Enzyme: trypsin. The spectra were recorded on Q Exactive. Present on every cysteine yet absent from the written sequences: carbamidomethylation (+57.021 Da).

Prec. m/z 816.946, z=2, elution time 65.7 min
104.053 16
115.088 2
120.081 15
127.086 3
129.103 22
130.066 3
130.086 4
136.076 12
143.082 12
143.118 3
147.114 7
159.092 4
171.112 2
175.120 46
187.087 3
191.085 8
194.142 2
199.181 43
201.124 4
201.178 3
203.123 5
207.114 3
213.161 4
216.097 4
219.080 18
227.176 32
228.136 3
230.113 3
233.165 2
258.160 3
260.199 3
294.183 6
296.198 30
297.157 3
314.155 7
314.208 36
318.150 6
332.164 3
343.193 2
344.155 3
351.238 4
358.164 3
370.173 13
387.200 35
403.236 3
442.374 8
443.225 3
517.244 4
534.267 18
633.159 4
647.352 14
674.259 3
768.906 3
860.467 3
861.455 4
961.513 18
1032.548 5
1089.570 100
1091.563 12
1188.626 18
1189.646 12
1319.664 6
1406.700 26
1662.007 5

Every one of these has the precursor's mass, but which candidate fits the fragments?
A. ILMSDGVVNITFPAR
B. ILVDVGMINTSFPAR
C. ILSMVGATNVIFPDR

Answer: C (ILSMVGATNVIFPDR).

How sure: very strong
Labelled peaks:
  1089.57 y10
  175.12 y1
  199.18 a2
  314.21 b3
  387.20 y3
  227.18 b2
  296.20 b3-H2O
  1406.70 y13
  534.27 y4
  219.08 internal-SM
  961.51 y8
  1188.63 y11
  104.05 imm. M
  120.08 imm. F
  647.35 y5
  370.17 y3-NH3
  191.09 internal-SM-CO
  314.16 internal-LSM-H2O
  318.15 internal-SMV
  1032.55 y9
  216.10 internal-TN
  517.24 y4-NH3
  201.12 internal-LS
  213.16 internal-VI
  860.47 y7
  332.16 internal-LSM
  230.11 internal-GAT
  344.16 internal-GATN
  228.14 internal-VGA